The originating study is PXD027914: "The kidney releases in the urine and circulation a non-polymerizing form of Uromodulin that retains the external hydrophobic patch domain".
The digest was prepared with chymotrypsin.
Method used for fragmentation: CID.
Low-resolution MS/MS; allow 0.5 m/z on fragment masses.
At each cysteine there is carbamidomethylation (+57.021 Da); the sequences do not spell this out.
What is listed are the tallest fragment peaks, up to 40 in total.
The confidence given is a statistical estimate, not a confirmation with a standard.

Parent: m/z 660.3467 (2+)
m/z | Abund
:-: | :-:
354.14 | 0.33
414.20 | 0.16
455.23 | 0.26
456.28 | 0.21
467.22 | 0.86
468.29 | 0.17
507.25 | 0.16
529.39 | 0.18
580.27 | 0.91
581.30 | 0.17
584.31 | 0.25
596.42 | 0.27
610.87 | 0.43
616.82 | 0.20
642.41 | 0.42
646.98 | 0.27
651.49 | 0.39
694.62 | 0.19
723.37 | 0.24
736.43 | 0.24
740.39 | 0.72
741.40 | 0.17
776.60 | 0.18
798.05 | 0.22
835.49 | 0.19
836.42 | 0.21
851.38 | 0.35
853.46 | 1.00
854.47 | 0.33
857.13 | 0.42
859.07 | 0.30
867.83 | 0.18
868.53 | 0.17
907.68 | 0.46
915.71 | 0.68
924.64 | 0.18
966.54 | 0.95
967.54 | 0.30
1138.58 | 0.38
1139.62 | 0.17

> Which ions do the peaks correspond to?
354.14 is y3, 467.22 is y4, 468.29 is y4 13C, 580.27 is y5, 581.30 is y5 13C, 584.31 is b6, 651.49 is precursor-H2O++, 723.37 is b8-NH3, 736.43 is y7, 740.39 is b8, 741.40 is b8 13C, 835.49 is b9-H2O, 836.42 is b9-NH3, 851.38 is y8, 853.46 is b9, 854.47 is b9 13C, 966.54 is b10, 967.54 is b10 13C, 1138.58 is b12, 1139.62 is b12 13C

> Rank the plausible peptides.
LNGALDGVILGDY
ID confidence: confident, 99%
Alternatives: n/a

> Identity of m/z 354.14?
The peak at m/z 354.14 comes from y3, that is, the last 3 residues (GDY), charge 1+.

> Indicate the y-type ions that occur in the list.
y3, y4, y5, y7 and y8.

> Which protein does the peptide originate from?
N-acetylmuramoyl-L-alanine amidase (PGLYRP2, Q96PD5), residues 273 to 285.

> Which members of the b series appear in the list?
b6, b8, b9, b10 and b12.